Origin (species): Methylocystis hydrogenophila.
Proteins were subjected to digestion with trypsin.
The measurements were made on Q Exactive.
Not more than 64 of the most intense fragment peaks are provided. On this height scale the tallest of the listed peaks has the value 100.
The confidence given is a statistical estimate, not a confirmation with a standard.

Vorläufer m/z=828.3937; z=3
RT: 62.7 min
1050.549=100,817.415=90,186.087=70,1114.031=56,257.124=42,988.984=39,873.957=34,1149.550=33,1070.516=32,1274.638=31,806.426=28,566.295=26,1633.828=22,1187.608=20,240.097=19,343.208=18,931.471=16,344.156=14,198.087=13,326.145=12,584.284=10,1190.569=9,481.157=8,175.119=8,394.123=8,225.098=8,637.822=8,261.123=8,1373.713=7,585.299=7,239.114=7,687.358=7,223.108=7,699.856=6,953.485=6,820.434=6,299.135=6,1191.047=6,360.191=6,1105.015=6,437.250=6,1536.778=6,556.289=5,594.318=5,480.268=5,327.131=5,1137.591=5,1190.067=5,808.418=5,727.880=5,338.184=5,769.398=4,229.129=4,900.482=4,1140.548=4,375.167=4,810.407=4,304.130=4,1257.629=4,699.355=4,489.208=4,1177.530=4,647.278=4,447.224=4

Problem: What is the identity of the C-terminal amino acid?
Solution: Arginine (R)

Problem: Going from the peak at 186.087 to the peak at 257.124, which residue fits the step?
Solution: For a gap of 71.037, the match is alanine (A), with residue mass 71.037.

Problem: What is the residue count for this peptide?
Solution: 22 residues in total.

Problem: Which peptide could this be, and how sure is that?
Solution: NAASYDDLPYVSHPFPQTHPAR - high

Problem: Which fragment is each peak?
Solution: 175.119 = y1 | 186.087 = b2 | 225.098 = SH internal | 229.129 = a3 | 239.114 = b3-H2O | 240.097 = b3-NH3 | 257.124 = b3 | 261.123 = PY internal | 326.145 = b4-H2O | 327.131 = b4-NH3 | 343.208 = y3 | 344.156 = b4 | 360.191 = PYV internal | 394.123 = YDD internal | 447.224 = PYVS internal | 480.268 = y4 | 481.157 = SYDD internal | 489.208 = b5-H2O | 584.284 = PYVSH internal | 585.299 = y10-H2O^2 | 637.822 = y11^2 | 687.358 = y12^2 | 806.426 = y7 | 817.415 = y14^2 | 873.957 = y15^2 | 931.471 = y16^2 | 988.984 = y17^2 | 1050.549 = y9 | 1070.516 = y18^2 | 1114.031 = y19^2 | 1140.548 = y20-H2O^2 | 1149.550 = y20^2 | 1187.608 = y10 | 1274.638 = y11 | 1373.713 = y12 | 1536.778 = y13 | 1633.828 = y14

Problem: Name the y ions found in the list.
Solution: y1, y3, y4, y7, y9, y10, y11, y12, y13, y14, y15, y16, y17, y18, y19 and y20.

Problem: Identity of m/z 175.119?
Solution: The signal at m/z 175.119 corresponds to y1, namely the last residue (R), charge 1+.

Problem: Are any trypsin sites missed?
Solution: The peptide contains none.